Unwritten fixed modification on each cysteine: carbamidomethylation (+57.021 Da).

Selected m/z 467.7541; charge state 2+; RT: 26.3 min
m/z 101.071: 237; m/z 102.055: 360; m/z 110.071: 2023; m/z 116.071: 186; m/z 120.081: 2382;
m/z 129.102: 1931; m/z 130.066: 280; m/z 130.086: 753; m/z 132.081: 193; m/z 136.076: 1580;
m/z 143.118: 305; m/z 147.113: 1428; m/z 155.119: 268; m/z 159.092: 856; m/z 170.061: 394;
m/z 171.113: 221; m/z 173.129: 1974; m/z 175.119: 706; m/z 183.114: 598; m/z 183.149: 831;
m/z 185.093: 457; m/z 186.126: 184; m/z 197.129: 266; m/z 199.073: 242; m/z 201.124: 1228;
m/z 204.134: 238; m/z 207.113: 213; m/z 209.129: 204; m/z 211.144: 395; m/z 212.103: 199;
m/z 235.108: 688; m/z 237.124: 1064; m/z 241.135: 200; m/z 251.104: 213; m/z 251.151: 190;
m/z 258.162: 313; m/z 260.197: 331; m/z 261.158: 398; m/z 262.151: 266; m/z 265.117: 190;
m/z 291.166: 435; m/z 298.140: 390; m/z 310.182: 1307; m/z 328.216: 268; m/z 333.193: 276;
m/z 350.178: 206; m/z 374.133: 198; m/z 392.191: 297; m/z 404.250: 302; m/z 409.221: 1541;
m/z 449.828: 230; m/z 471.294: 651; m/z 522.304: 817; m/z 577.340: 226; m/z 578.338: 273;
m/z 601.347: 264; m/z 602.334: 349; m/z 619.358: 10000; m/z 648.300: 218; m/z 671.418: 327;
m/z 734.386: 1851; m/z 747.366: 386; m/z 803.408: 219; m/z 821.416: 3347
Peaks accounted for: 175.119 = y1 +R | 262.151 = y2 +S | 409.221 = y3 +F | 522.304 = y4 +I | 619.358 = y5 +P | 310.182 = y5(2+) | 734.386 = y6 +D | 821.416 = y7 +S | 201.124 = b2 +IS | 392.191 = y3-NH3 | 601.347 = y5-H2O | 602.334 = y5-NH3 | 803.408 = y7-H2O | 183.114 = b2-H2O | 298.140 = b3-H2O | 173.129 = a2 | 183.149 = int(PI-CO) | 207.113 = int(FS-CO) | 211.144 = int(PI) | 235.108 = int(FS) | 261.158 = int(IF) | 120.081 = immonium F
Peptide candidates:
  ISDPIFSR 99%
Modifications: none
Monoisotopic mass: 933.4920 Da
Precursor mass error: +1.8 ppm
Cleavages seen: 7 of 7
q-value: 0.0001
Neutral mass: 933.494 Da
Residues whose order the peaks leave open: none

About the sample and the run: Protease used: trypsin. How were the ions fragmented? By HCD.